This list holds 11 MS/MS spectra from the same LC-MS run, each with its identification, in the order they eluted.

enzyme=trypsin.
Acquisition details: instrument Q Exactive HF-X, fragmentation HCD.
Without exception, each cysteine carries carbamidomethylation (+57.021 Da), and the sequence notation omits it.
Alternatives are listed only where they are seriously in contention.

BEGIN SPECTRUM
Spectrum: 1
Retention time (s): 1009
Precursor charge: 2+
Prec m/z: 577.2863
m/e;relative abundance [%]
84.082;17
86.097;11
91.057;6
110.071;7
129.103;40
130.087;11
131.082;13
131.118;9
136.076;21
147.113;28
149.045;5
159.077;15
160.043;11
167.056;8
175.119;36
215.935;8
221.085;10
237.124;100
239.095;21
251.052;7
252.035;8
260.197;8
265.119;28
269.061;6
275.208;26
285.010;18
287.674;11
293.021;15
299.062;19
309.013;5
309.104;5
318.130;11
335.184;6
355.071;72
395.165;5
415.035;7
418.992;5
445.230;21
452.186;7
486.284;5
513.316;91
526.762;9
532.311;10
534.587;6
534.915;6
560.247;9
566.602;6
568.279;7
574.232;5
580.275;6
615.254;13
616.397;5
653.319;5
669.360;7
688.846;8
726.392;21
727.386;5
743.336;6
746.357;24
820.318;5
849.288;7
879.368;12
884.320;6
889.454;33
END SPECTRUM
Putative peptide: TYYGHAADKK (near certain, 99%)
Explained intensity: 41%
Backbone bonds with an ion: 7 of 9
Peak labels: {"immonium K-NH3": 84.08, "immonium H": 110.07, "y1-H2O": 129.10, "y1-NH3": 130.09, "immonium Y": 136.08, "y1": 147.11, "a2": 237.12, "b2": 265.12, "y2": 275.21, "y6++": 335.18, "internal HAAD": 395.17, "y8++": 445.23, "y9++": 526.76, "y5": 532.31, "prec-H2O++": 568.28, "y7": 726.39, "b8": 879.37, "y8": 889.45}

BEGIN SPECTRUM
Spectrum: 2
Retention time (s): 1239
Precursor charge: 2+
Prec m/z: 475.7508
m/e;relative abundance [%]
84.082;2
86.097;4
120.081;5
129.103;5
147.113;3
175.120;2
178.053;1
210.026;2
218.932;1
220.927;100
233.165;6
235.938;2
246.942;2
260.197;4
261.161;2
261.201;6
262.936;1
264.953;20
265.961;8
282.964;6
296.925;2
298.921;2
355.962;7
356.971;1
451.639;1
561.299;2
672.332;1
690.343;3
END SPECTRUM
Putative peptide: FLEGGDKGK (very likely, 90%)
Explained intensity: 17%
Backbone bonds with an ion: 3 of 8
Peak labels: {"immonium K-NH3": 84.08, "immonium L/I": 86.10, "immonium F": 120.08, "y1-H2O": 129.10, "y1": 147.11, "a2": 233.17, "b2": 261.16, "y6": 561.30, "y7-H2O": 672.33, "y7": 690.34}

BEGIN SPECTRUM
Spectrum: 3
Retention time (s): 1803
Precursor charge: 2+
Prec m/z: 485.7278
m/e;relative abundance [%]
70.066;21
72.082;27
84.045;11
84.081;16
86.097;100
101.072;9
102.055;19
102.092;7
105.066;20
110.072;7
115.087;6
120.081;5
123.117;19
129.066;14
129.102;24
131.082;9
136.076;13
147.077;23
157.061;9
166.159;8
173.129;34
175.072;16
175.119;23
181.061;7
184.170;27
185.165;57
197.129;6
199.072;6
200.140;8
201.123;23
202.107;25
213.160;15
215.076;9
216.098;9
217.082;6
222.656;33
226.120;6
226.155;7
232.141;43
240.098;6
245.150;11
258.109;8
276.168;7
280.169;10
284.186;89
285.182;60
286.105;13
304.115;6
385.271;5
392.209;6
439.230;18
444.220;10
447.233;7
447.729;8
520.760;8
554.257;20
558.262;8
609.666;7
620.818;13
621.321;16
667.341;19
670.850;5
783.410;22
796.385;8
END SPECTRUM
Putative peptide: SSELDYTR (near certain, 99%)
Explained intensity: 27%
Backbone bonds with an ion: 6 of 7
Peak labels: {"immonium E-H2O": 84.05, "immonium L/I": 86.10, "immonium E": 102.06, "immonium Y": 136.08, "a2": 147.08, "b2-H2O": 157.06, "b2": 175.07, "y1": 175.12, "y2": 276.17, "b3-H2O": 286.11, "b3": 304.12, "y3": 439.23, "y4": 554.26, "y5": 667.34, "y6": 796.39}

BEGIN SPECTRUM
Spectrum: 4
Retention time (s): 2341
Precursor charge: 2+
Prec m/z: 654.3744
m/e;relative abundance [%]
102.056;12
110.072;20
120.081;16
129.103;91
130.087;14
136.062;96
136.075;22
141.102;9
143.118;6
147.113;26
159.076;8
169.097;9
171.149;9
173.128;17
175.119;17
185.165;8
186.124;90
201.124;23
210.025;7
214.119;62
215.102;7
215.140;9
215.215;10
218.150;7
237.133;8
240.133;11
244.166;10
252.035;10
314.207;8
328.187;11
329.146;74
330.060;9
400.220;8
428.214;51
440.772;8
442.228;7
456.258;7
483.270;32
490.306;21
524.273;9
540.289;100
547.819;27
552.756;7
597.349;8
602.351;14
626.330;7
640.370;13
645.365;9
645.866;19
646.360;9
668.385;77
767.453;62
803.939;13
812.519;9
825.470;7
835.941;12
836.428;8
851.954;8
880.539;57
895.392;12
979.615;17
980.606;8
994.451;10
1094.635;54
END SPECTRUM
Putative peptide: NVDVLVKGPGPGR (near certain, 99%)
Explained intensity: 58%
Backbone bonds with an ion: 9 of 12
Peak labels: {"y1": 175.12, "a2": 186.12, "b2": 214.12, "internal VD": 215.10, "internal DVL": 328.19, "b3": 329.15, "a4": 400.22, "b4": 428.21, "y9++": 440.77, "y5": 483.27, "y10++": 490.31, "b5-NH3": 524.27, "y6": 540.29, "y11++": 547.82, "y12++": 597.35, "b6": 640.37, "prec-H2O++": 645.37, "prec-NH3++": 645.87, "y7": 668.39, "y8": 767.45, "y9": 880.54, "y10": 979.62, "y11": 1094.64}

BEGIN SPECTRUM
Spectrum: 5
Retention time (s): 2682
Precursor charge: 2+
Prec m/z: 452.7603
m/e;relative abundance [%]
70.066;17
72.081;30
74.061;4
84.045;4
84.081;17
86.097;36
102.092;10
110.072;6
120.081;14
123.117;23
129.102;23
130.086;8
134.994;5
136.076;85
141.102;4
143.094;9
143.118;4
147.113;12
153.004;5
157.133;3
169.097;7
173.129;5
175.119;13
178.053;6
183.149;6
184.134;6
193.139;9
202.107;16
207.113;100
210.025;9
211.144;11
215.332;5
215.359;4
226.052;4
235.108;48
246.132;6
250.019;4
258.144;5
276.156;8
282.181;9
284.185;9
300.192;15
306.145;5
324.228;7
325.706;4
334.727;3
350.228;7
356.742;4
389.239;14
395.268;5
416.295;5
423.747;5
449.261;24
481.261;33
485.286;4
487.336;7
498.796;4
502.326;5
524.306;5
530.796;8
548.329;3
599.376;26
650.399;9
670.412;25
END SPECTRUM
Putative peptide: AYAPLLEK (near certain, 99%)
Explained intensity: 60%
Backbone bonds with an ion: 6 of 7
Peak labels: {"immonium P": 70.07, "immonium E-H2O": 84.05, "immonium K-NH3": 84.08, "immonium L/I": 86.10, "y1-H2O": 129.10, "y1-NH3": 130.09, "immonium Y": 136.08, "internal AP-CO": 141.10, "y1": 147.11, "internal AP": 169.10, "internal PL-CO": 183.15, "a2": 207.11, "internal PL": 211.14, "b2": 235.11, "y2-H2O": 258.14, "y2": 276.16, "internal APL": 282.18, "y5++": 300.19, "b3": 306.15, "internal PLL": 324.23, "y3": 389.24, "internal APLL": 395.27, "y4": 502.33, "y5": 599.38, "y6": 670.41}

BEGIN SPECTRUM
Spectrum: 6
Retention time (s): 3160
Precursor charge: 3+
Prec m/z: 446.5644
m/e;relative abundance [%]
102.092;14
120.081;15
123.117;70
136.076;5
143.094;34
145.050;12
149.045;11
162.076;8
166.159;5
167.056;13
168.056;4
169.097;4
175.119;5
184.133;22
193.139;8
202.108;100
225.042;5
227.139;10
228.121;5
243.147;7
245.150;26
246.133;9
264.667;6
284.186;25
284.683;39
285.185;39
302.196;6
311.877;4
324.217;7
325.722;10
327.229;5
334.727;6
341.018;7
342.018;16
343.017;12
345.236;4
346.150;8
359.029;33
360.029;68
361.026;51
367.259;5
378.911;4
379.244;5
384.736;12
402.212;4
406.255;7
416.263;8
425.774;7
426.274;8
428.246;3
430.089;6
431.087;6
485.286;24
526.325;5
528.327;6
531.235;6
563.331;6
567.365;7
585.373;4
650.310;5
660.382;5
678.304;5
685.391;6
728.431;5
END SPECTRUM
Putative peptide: MRDQFPFAVAR (very likely, 90%)
Explained intensity: 6%
Backbone bonds with an ion: 5 of 10
Peak labels: {"immonium F": 120.08, "y1": 175.12, "y4": 416.26, "b4": 531.24, "y5": 563.33, "a5": 650.31, "y6": 660.38, "b5": 678.30}

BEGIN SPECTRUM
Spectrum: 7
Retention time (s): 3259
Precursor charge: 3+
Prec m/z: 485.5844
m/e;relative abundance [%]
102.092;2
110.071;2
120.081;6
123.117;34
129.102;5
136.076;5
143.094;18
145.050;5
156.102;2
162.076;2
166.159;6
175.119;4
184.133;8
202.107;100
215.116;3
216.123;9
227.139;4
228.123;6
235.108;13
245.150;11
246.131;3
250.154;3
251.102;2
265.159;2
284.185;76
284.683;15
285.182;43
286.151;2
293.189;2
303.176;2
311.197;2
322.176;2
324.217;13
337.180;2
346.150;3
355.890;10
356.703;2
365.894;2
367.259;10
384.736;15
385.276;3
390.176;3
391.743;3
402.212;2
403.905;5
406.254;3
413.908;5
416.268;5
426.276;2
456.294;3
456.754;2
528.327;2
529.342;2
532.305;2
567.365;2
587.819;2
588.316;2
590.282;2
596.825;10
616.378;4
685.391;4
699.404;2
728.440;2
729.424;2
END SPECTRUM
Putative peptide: DFERYQSLIQR (very likely, 90%)
Explained intensity: 11%
Backbone bonds with an ion: 7 of 10
Peak labels: {"immonium F": 120.08, "immonium Y": 136.08, "y1": 175.12, "a2": 235.11, "y2-NH3": 286.15, "y2": 303.18, "y3": 416.27, "y4": 529.34, "y8++": 532.31, "y9-H2O++": 587.82, "y9-NH3++": 588.32, "y9++": 596.83, "y5": 616.38}

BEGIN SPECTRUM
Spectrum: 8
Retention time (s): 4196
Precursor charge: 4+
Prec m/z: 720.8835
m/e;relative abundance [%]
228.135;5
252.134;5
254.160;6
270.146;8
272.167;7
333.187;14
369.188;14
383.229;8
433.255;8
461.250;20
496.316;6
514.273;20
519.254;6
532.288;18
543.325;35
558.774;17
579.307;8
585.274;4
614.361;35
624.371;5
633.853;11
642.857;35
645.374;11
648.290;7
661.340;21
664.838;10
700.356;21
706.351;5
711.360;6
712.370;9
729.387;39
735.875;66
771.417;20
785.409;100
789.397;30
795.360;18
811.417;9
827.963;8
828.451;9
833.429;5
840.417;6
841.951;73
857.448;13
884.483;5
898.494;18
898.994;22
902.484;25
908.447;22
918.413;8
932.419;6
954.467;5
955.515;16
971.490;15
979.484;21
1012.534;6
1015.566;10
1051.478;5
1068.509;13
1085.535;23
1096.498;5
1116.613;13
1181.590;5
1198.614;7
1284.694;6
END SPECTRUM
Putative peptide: RPDGSLIRFDGNAAVLLNNQDAPIGTR (near certain, 99%)
Explained intensity: 58%
Backbone bonds with an ion: 15 of 26
Peak labels: {"internal LN": 228.14, "b2": 254.16, "y5++": 272.17, "y3": 333.19, "b3": 369.19, "internal IRFD": 532.29, "y5": 543.33, "b10++": 579.31, "y6": 614.36, "b12++": 664.84, "b13++": 700.36, "y7": 729.39, "b14++": 735.88, "b15++": 785.41, "y8-NH3": 840.42, "b16++": 841.95, "y8": 857.45, "b17++": 898.49, "b17++ M+1": 898.99, "y9-NH3": 954.47, "b18++": 955.52, "y9": 971.49, "b19++": 1012.53, "y10-NH3": 1068.51, "y10": 1085.54, "y11-NH3": 1181.59, "y11": 1198.61}
Probably co-isolated: GVPATLLQFPGGQR [z=2] - y5 514.27, y6 661.34, y7 789.40, y8 902.48, y9 1015.57, y10 1116.61

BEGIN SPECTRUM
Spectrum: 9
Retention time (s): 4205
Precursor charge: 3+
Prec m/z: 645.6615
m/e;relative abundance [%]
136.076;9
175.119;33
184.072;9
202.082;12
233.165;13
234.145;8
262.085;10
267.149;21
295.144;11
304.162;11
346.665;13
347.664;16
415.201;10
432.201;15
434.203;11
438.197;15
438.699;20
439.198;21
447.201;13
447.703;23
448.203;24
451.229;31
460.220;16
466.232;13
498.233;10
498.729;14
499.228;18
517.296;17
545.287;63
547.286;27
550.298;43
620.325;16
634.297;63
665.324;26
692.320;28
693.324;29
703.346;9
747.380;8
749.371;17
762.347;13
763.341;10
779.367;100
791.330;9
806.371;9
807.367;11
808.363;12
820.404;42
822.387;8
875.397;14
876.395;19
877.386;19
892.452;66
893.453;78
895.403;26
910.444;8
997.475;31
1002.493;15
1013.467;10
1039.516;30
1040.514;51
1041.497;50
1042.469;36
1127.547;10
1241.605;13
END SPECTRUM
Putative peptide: MNKSELIDAIAESADISK (very likely, 90%)
Explained intensity: 10%
Backbone bonds with an ion: 8 of 17
Peak labels: {"y2": 234.15, "y5++": 267.15, "b8++": 466.23, "y6": 620.33, "b6": 703.35, "y7": 749.37, "y8": 820.40, "b9": 1002.49}
Probably co-isolated: RGMSIM[Oxidation]NSFINDVFER [z=3] - y1 175.12, y2 304.16, b4 432.20, y3 451.23, b5 545.29, y4 550.30, y5 665.32, b6 692.32, y6 779.37, b7 806.37, y7 892.45, y8 1039.52

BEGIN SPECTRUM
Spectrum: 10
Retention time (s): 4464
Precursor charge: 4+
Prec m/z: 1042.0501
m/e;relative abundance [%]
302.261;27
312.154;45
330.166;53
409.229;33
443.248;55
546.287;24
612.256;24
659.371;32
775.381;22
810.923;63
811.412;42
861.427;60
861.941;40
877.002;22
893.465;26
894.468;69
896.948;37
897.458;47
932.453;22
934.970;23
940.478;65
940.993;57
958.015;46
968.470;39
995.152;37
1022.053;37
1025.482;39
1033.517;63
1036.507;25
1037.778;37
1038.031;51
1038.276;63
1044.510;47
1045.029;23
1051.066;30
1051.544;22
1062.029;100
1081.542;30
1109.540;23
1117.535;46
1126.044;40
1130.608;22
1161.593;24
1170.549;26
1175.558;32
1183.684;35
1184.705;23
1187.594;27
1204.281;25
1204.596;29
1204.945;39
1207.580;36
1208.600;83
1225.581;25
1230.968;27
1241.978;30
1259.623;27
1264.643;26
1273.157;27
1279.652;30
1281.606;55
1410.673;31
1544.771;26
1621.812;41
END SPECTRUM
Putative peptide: DTLLLELKRTPPAGVFYQGWSATPIANGSLGHDIHHPR (very likely, 90%)
Explained intensity: 55%
Backbone bonds with an ion: 17 of 37
Peak labels: {"b3-H2O": 312.15, "b3": 330.17, "y3": 409.23, "b4": 443.25, "y4": 546.29, "y5": 659.37, "y15++": 810.92, "y16++": 861.43, "y7-H2O": 893.47, "y17++": 896.95, "y17++ M+1": 897.46, "y18++": 940.48, "b17++": 958.02, "y8": 968.47, "b18++": 1022.05, "y19++": 1033.52, "prec-NH3++++": 1037.78, "prec-NH3++++ M+1": 1038.03, "prec-NH3++++ M+2": 1038.28, "y20++": 1062.03, "y9": 1081.54, "y21-NH3++": 1117.54, "y21++": 1126.04, "b10": 1183.68, "y22++": 1207.58, "y11-NH3": 1208.60, "b23-NH3++": 1264.64, "b23++": 1273.16, "y13": 1410.67}

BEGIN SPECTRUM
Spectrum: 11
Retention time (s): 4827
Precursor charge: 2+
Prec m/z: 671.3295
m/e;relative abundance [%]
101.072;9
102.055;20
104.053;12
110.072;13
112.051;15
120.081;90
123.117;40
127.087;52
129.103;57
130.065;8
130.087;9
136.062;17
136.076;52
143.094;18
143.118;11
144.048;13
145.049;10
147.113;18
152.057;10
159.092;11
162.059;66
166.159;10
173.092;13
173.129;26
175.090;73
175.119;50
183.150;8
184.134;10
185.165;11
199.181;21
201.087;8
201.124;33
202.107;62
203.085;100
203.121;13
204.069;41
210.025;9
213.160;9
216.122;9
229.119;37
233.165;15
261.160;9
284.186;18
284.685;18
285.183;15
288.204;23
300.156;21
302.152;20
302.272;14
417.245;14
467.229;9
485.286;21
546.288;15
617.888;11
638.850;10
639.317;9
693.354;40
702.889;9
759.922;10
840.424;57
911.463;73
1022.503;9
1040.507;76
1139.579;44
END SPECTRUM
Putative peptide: AMVEAFFEEIR (near certain, 99%)
Explained intensity: 50%
Backbone bonds with an ion: 9 of 10
Peak labels: {"immonium E": 102.06, "immonium M": 104.05, "immonium F": 120.08, "internal EA-CO": 173.09, "a2": 175.09, "y1": 175.12, "internal EA": 201.09, "internal VE-CO": 201.12, "b2": 203.09, "internal VE": 229.12, "y2": 288.20, "internal VEA": 300.16, "b3": 302.15, "y3": 417.25, "y4": 546.29, "y5": 693.35, "y6": 840.42, "y7": 911.46, "y8-H2O": 1022.50, "y8": 1040.51, "y9": 1139.58}